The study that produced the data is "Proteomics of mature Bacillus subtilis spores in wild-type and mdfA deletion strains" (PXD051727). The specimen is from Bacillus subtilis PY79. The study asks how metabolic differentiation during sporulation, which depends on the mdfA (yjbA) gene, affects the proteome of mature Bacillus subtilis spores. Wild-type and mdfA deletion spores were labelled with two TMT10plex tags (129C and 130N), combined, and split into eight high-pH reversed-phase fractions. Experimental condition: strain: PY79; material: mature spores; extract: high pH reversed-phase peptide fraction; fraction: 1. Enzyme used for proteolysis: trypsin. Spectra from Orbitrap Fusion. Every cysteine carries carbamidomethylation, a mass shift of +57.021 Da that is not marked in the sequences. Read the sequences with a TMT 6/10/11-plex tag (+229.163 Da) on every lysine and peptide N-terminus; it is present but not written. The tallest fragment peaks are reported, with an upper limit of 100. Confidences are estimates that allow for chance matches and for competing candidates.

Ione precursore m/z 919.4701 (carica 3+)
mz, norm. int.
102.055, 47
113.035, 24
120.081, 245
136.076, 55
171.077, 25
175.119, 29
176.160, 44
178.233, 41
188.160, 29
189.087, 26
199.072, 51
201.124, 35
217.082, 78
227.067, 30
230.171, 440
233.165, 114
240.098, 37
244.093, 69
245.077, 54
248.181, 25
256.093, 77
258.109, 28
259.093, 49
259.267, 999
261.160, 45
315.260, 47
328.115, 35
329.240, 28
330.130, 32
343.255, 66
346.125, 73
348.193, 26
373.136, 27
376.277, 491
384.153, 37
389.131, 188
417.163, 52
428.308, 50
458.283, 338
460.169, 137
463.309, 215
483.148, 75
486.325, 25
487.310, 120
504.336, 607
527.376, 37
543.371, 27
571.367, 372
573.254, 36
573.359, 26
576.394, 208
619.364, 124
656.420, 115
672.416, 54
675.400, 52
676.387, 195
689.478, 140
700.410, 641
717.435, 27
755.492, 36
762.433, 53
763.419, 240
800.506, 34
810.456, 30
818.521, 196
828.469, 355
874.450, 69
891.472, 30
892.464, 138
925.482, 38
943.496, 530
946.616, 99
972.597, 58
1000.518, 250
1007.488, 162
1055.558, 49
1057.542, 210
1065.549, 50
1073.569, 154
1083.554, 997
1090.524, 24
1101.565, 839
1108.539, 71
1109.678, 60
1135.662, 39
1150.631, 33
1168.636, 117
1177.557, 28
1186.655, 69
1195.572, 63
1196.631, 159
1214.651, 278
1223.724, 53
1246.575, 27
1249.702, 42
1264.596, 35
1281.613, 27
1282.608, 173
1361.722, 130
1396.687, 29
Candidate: IDIEQDGTIFISSTDESGN(deam)QK - 0.99
Modifications: deamidation on N19
Chemical formula: C112[13C]8H192N26[15N]2O45
Theoretical neutral mass: 2755.3805 Da
Bonds covered: 20 of 20
Protein: Polyribonucleotide nucleotidyltransferase (pnp, P50849)
Organism: Bacillus subtilis
Observed mass: 2755.388 Da
Order not shown by the fragments: none
Fragment matches:
m/z 102.055: imm. E
m/z 120.081: imm. F
m/z 171.077: int ST-H2O
m/z 189.087: int ST
m/z 199.072: int TD-H2O
m/z 201.124: int IS
m/z 217.082: int TD
m/z 227.067: int DE-H2O
m/z 230.171: cleaved tag
m/z 233.165: int IF-CO
m/z 240.098: int EQ-H2O
m/z 244.093: int QD
m/z 245.077: int DE
m/z 258.109: int EQ
m/z 261.160: int IF
m/z 315.260: a1
m/z 328.115: int TDE-H2O
m/z 343.255: b1
m/z 346.125: int TDE
m/z 348.193: int FIS
m/z 373.136: int EQD
m/z 376.277: y1
m/z 389.131: int DESG
m/z 458.283: b2
m/z 486.325: y2-H2O
m/z 487.310: y2-NH3
m/z 504.336: y2
m/z 543.371: a3
m/z 571.367: b3
m/z 619.364: y3
m/z 672.416: a4
m/z 676.387: y4
m/z 700.410: b4
m/z 763.419: y5
m/z 810.456: b5-H2O
m/z 828.469: b5
m/z 874.450: y6-H2O
m/z 892.464: y6
m/z 925.482: b6-H2O
m/z 943.496: b6
m/z 1000.518: b7
m/z 1007.488: y7
m/z 1073.569: a8
m/z 1083.554: b8-H2O
m/z 1090.524: y8-H2O
m/z 1101.565: b8
m/z 1108.539: y8
m/z 1177.557: y9-H2O
m/z 1186.655: a9
m/z 1195.572: y9
m/z 1196.631: b9-H2O
m/z 1214.651: b9
m/z 1264.596: y10-H2O
m/z 1282.608: y10
m/z 1361.722: b10